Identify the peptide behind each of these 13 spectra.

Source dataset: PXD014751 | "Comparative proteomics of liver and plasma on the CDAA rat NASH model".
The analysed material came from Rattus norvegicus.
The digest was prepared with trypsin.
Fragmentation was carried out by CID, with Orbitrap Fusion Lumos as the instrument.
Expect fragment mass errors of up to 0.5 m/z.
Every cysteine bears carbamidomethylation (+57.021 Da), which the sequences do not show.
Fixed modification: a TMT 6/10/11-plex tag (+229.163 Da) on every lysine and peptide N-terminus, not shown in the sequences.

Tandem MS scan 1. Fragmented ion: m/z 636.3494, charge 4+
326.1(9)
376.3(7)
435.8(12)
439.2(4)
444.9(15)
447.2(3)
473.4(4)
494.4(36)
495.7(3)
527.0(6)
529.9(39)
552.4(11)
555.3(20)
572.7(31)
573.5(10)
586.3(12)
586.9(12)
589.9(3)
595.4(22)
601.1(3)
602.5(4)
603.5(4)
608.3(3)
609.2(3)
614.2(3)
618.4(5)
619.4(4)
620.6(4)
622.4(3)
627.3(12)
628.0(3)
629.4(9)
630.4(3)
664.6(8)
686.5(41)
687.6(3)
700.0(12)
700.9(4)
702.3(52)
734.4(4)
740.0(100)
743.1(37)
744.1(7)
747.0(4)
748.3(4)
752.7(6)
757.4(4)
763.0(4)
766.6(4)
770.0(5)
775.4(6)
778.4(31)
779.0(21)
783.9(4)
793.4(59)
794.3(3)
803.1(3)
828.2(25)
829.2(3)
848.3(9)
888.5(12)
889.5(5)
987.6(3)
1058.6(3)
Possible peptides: {"DITDTLVAINIPEGAHHLDLR": "90%"}
Chemical formula: C109[13C]4H185N30[15N]O35; Monoisotopic mass: 2541.3754 Da; Precursor error: -2.7 ppm; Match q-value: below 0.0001; Precursor neutral mass: 2541.368 Da; Residues whose order the peaks leave open: D1-T5, P12-R21
Peaks accounted for: y10++ 572.7, y11++ 629.4, y12++ 686.5, y13++ 743.1, y14++ 778.4, y15++ 828.2, y15+++ 552.4, b5 775.4, b6 888.5, b6++ 444.9, b7 987.6, b7++ 494.4, b8 1058.6, b8++ 529.9, b11++ 700.0, b5-H2O 757.4, b6 isotope 889.5

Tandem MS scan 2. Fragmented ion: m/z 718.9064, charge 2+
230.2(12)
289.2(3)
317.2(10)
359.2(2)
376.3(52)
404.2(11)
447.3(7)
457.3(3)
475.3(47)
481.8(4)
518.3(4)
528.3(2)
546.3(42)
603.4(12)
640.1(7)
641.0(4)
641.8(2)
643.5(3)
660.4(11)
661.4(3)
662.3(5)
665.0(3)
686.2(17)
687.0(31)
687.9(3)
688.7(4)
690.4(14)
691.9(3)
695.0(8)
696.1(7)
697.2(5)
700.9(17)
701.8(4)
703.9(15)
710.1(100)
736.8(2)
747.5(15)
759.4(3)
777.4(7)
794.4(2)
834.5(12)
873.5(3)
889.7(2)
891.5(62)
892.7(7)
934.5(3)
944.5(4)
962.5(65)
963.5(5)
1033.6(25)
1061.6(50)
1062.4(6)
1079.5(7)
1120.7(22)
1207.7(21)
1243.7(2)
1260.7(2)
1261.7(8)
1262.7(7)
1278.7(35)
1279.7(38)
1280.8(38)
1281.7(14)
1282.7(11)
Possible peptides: {"SSAAGSSNAVK": "99%"}
Chemical formula: C54[13C]8H107N15[15N]2O21; Monoisotopic mass: 1435.8037 Da; Precursor error: -3.8 ppm; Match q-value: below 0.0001; Precursor neutral mass: 1435.798 Da; Residues whose order the peaks leave open: N8-V10
Peaks accounted for: y4 660.4, y5 747.5, y6 834.5, y7 891.5, y8 962.5, y8++ 481.8, y9 1033.6, y10 1120.7, b1 317.2, b2 404.2, b5 603.4, b6 690.4, b7 777.4, b10 1061.6, y1-NH3 359.2, b3-H2O 457.3, b4-H2O 528.3, b7-H2O 759.4, a1 289.2, a3 447.3, a4 518.3, a9 934.5, y1 or a2 376.3, b3 or y2 475.3, b4 or y3 546.3, p-H2O++ 710.1, y4 isotope 661.4, y7 isotope 892.7, y8 isotope 963.5, b10 isotope 1062.4

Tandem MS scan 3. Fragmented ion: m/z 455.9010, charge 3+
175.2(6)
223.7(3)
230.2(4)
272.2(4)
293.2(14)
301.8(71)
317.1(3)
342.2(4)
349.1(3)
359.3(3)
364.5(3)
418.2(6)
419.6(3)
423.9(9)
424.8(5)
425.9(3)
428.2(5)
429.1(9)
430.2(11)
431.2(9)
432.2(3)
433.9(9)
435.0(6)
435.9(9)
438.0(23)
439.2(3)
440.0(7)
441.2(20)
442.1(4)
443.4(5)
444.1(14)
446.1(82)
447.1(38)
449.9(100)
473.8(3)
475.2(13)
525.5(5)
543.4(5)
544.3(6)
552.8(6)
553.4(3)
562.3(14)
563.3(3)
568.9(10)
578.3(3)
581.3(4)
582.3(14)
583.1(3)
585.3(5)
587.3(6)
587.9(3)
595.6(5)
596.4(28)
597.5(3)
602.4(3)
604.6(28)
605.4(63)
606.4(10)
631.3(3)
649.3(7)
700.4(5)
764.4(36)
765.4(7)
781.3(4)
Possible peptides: {"STGSSDRPSSR": "99%"}
Chemical formula: C50[13C]4H93N18[15N]O22; Monoisotopic mass: 1364.6847 Da; Precursor error: -2.6 ppm; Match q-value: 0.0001; Precursor neutral mass: 1364.681 Da; Residues whose order the peaks leave open: none
Peaks accounted for: y3 349.1, y4 446.1, y5++ 301.8, y6++ 359.3, b1 317.1, b2 418.2, b3 475.2, b4 562.3, b5 649.3, b6 764.4, b10++ 596.4, y4-H2O 428.2, y4-NH3 429.1, p-H2O+++ 449.9, b4 isotope 563.3, b6 isotope 765.4

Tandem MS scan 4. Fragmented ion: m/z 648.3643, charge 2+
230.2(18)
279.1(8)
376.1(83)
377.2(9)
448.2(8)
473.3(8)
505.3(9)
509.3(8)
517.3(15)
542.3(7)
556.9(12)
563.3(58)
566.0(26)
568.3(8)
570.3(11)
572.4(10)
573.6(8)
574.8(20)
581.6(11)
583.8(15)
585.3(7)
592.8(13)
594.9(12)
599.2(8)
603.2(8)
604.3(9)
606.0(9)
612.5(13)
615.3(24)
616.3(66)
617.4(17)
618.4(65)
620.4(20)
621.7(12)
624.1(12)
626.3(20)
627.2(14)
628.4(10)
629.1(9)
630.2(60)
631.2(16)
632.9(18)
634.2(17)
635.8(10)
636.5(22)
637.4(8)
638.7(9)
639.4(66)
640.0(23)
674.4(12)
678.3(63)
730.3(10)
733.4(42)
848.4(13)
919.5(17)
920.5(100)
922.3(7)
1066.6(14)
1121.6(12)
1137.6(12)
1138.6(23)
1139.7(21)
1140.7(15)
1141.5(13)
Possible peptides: {"FADDIEK": "99%"}
Chemical formula: C53[13C]8H96N10[15N]2O18; Monoisotopic mass: 1294.7175 Da; Precursor error: -2.6 ppm; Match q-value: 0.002; Precursor neutral mass: 1294.714 Da; Residues whose order the peaks leave open: none
Peaks accounted for: y1 376.1, y2 505.3, y3 618.4, y4 733.4, y5 848.4, y6 919.5, b2 448.2, b3 563.3, b4 678.3, b6 920.5, p-H2O++ 639.4

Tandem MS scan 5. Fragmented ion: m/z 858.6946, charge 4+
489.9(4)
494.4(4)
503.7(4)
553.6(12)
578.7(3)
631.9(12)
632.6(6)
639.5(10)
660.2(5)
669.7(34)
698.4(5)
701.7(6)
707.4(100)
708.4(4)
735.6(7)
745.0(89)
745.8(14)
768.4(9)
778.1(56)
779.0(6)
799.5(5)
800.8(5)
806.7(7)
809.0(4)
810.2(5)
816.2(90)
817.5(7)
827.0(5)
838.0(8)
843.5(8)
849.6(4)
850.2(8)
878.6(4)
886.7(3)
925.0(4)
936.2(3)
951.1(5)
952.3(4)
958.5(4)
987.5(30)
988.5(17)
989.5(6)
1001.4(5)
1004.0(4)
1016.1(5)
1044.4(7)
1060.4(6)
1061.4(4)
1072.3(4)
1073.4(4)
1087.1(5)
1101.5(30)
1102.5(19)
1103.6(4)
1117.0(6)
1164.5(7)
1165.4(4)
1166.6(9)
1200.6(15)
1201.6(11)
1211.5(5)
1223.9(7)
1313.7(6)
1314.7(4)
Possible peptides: {"LTGVIVGHVGDGNFHCILLVNPDDVEEQR": "90%"}
Chemical formula: C147[13C]4H240N41[15N]O47S; Monoisotopic mass: 3430.7506 Da; Precursor error: -0.4 ppm; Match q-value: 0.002; Precursor neutral mass: 3430.749 Da; Residues whose order the peaks leave open: L1-V9, G10-D11, G12-C16, P22-D24, V25-R29
Peaks accounted for: y5 660.2, y8 987.5, y9 1101.5, y10 1200.6, y11 1313.7, b9++ 553.6, b11++ 639.5, b16+++ 631.9, b17+++ 669.7, b18+++ 707.4, b19+++ 745.0, b20++ 1166.6, b20+++ 778.1, b21+++ 816.2, y8 isotope 988.5, y9 isotope 1102.5, y10 isotope 1201.6, y11 isotope 1314.7

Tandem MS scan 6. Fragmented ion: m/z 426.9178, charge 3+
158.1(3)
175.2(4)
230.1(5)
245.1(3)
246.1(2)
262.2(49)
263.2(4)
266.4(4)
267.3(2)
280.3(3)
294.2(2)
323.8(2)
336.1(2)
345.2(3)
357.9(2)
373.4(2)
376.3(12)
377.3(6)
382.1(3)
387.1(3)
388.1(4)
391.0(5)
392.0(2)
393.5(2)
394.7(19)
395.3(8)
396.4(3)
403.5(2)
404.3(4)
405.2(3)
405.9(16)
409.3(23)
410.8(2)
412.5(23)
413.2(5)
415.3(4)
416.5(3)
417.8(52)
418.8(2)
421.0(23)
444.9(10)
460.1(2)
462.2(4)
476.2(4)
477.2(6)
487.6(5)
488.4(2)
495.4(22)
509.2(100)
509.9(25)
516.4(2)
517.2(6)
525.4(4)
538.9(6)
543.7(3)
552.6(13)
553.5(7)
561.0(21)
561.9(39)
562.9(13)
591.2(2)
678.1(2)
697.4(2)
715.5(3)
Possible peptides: {"KTEAESR": "98%"}
Chemical formula: C48[13C]8H97N13[15N]2O18; Monoisotopic mass: 1277.7345 Da; Precursor error: -2.3 ppm; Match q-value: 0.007; Precursor neutral mass: 1277.732 Da; Residues whose order the peaks leave open: K1-T2
Peaks accounted for: y1 175.2, y2 262.2, y3 391.0, y4 462.2, y5 591.2, b3++ 409.3, b4++ 444.9, b5++ 509.2, b6++ 552.6, p-H2O+++ 421.0, y3 isotope 392.0

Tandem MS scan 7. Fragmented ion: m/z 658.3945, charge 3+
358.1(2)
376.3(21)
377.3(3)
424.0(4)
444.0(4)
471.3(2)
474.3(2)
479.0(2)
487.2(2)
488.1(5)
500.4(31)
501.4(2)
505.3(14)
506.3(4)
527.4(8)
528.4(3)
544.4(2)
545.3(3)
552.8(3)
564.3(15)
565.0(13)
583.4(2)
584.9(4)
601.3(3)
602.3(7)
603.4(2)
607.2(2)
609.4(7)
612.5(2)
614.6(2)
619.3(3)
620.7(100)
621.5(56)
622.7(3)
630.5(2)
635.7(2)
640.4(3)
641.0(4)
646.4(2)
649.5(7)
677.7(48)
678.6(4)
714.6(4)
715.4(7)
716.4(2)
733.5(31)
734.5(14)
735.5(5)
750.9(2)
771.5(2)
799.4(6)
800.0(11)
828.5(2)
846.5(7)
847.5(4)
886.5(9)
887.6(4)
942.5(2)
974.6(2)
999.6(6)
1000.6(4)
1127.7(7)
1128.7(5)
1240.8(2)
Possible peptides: {"AILPFDIQIIDEK": "99%"}
Chemical formula: C87[13C]8H155N17[15N]2O25; Monoisotopic mass: 1972.1651 Da; Precursor error: -1.7 ppm; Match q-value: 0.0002; Precursor neutral mass: 1972.162 Da; Residues whose order the peaks leave open: A1-L3, P4-F5
Peaks accounted for: y1 376.3, y2 505.3, y4 733.5, y5 846.5, y6 974.6, b3 527.4, b5 771.5, b6 886.5, b7 999.6, b7++ 500.4, b8 1127.7, b8++ 564.3, b9 1240.8, b9++ 620.7, b10++ 677.7, y1 isotope 377.3, y2 isotope 506.3, b3 isotope 528.4, y4 isotope 734.5, y5 isotope 847.5, b6 isotope 887.6, b7 isotope 1000.6, b8 isotope 1128.7

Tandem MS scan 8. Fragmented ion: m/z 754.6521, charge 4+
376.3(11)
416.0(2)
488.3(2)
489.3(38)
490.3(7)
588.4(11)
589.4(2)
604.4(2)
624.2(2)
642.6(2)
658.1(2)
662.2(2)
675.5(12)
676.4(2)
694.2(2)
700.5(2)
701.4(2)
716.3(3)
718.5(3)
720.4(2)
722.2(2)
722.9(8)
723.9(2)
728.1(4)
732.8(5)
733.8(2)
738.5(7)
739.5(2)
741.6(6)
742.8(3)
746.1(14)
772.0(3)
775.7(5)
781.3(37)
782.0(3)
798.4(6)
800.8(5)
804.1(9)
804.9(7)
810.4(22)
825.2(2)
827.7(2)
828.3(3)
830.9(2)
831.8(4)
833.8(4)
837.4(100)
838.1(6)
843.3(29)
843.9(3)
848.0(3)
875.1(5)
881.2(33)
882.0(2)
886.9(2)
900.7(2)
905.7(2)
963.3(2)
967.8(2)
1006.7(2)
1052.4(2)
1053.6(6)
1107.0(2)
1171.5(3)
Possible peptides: {"EIVNVGHSFHVVFDDSSNQSVLK": "98%"}
Chemical formula: C129[13C]8H213N33[15N]2O41; Monoisotopic mass: 3014.5867 Da; Precursor error: -2.5 ppm; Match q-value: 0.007; Precursor neutral mass: 3014.579 Da; Residues whose order the peaks leave open: E1-F13, D14-Q19
Peaks accounted for: y1 376.3, y2 489.3, y3 588.4, y4 675.5, b13++ 848.0, b19+++ 781.3, b22+++ 881.2, b20-H2O+++ 804.1, b20+++ or y20-NH3+++ 810.4, y2 isotope 490.3, y3 isotope 589.4, y4 isotope 676.4

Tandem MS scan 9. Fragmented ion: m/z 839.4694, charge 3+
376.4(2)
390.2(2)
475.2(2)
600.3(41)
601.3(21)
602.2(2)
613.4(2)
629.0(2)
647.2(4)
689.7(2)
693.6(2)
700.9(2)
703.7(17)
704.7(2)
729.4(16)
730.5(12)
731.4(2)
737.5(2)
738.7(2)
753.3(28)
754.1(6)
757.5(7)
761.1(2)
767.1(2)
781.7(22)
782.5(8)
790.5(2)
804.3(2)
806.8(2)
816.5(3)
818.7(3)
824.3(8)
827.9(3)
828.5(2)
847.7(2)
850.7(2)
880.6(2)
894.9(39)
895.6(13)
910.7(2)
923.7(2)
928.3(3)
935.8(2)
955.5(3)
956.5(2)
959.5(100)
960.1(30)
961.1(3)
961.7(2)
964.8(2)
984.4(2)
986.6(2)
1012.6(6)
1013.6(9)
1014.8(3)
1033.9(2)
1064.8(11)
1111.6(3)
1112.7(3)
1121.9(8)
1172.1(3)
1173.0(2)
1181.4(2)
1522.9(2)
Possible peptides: {"HAAEVLAQENLVGLLEPINTR": "99%"}
Chemical formula: C108[13C]4H187N30[15N]O34; Monoisotopic mass: 2515.3961 Da; Precursor error: -3.9 ppm; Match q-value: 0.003; Precursor neutral mass: 2515.386 Da; Residues whose order the peaks leave open: H1-L11, P17-I18, N19-T20
Peaks accounted for: y3 390.2, y5 600.3, y6 729.4, y8 955.5, y9 1012.6, y10 1111.6, b11++ 703.7, b12++ 753.3, b13++ 781.7, b15++ 894.9, b16++ 959.5, b20++ 1172.1, y5 isotope 601.3, y8 isotope 956.5

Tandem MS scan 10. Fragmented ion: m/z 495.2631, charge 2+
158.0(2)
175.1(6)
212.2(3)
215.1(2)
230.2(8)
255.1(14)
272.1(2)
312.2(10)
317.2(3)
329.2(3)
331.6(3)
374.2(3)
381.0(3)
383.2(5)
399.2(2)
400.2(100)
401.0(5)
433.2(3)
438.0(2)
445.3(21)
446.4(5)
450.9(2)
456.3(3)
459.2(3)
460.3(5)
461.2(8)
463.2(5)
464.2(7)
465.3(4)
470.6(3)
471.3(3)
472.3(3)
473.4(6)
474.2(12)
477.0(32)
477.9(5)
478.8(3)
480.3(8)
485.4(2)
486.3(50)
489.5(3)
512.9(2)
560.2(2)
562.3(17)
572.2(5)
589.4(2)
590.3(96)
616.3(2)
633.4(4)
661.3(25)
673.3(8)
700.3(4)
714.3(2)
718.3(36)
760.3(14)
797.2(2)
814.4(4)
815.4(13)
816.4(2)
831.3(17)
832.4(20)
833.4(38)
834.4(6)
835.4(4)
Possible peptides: {"SGSEAGPR": "99%"}
Chemical formula: C37[13C]4H69N12[15N]O15; Monoisotopic mass: 988.5141 Da; Precursor error: -2.4 ppm; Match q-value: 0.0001; Precursor neutral mass: 988.512 Da; Residues whose order the peaks leave open: none
Peaks accounted for: y1 175.1, y2 272.1, y3 329.2, y4 400.2, y6 616.3, y7 673.3, b1 317.2, b2 374.2, b3 461.2, b4 590.3, b5 661.3, b6 718.3, b7 815.4, y1-NH3 158.0, y2-NH3 255.1, y3-NH3 312.2, y4-NH3 383.2, b4-H2O 572.2, b6-H2O 700.3, a3 433.2, a4 562.3, a5 633.4, p-H2O++ 486.3, y4 isotope 401.0, b7 isotope 816.4

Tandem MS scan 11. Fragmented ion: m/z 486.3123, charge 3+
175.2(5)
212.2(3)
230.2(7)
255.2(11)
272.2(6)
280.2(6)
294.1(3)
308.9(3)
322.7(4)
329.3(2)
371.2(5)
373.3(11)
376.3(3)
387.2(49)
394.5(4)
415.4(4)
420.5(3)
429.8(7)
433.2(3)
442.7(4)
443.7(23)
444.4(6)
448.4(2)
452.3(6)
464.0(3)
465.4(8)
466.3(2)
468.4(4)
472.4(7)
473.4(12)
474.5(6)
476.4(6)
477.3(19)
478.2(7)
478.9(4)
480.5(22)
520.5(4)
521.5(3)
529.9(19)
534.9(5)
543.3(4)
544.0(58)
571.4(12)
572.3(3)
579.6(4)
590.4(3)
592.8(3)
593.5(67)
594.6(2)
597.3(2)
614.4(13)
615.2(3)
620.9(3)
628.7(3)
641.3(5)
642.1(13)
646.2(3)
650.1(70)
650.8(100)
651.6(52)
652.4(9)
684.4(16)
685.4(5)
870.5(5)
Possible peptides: {"KGELSIVPR": "99%"}
Chemical formula: C60[13C]8H119N15[15N]2O17; Monoisotopic mass: 1455.9179 Da; Precursor error: -1.9 ppm; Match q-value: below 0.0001; Precursor neutral mass: 1455.915 Da; Residues whose order the peaks leave open: G2-E3, S5-I6
Peaks accounted for: y1 175.2, y2 272.2, y3 371.2, y5 571.4, y6 684.4, y8 870.5, b3++ 387.2, b4++ 443.7, b6++ 544.0, b7++ 593.5, b8++ 642.1, y2-NH3 255.2, p-H2O+++ 480.5, y5 isotope 572.3, y6 isotope 685.4

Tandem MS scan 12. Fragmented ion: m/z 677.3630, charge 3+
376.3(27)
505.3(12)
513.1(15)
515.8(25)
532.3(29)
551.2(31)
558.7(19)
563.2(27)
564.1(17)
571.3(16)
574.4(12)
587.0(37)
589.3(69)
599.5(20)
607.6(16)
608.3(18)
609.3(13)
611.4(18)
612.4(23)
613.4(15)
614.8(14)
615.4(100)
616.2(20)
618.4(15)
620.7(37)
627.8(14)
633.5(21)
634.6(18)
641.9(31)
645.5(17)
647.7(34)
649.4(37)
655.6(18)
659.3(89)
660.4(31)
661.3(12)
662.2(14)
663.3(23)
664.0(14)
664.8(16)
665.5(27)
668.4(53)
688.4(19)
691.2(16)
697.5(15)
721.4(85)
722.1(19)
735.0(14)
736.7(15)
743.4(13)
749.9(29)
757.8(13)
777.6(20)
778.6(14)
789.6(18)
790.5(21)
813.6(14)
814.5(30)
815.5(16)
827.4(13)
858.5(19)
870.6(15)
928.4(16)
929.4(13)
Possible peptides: {"LCVDEAIAAGLVGEDLR": "90%"}
Chemical formula: C84[13C]4H149N22[15N]O29S; Monoisotopic mass: 2029.0717 Da; Precursor error: -2.2 ppm; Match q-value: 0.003; Precursor neutral mass: 2029.067 Da; Residues whose order the peaks leave open: L1-A8, D15-L16
Peaks accounted for: y4 532.3, y5 589.3, y6 688.4, y8 858.5, b8++ 551.2, b9++ 587.0, b10++ 615.4, b12++ 721.4, b13++ 749.9, b14++ 814.5, b16++ 928.4, a3 574.4

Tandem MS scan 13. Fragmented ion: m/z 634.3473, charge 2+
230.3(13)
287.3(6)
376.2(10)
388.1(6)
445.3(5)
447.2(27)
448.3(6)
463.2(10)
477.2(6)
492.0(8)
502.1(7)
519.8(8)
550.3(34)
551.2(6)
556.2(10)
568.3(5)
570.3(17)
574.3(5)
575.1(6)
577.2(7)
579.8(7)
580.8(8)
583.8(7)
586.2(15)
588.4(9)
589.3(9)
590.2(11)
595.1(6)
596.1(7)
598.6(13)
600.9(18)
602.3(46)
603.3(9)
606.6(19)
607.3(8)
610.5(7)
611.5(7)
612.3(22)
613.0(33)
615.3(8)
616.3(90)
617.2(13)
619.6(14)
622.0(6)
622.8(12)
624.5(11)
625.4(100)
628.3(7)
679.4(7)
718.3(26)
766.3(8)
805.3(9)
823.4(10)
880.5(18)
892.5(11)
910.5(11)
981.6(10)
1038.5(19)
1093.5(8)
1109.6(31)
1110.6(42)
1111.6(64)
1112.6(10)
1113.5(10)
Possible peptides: {"GTGGSESSK": "99%"}
Chemical formula: C46[13C]8H92N12[15N]2O20; Monoisotopic mass: 1266.6821 Da; Precursor error: -1.6 ppm; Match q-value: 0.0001; Precursor neutral mass: 1266.680 Da; Residues whose order the peaks leave open: none
Peaks accounted for: y1 376.2, y2 463.2, y3 550.3, y4 679.4, y5 766.3, y6 823.4, y7 880.5, y8 981.6, b1 287.3, b2 388.1, b5 589.3, b6 718.3, b7 805.3, b8 892.5, p-H2O++ 625.4, y3 isotope 551.2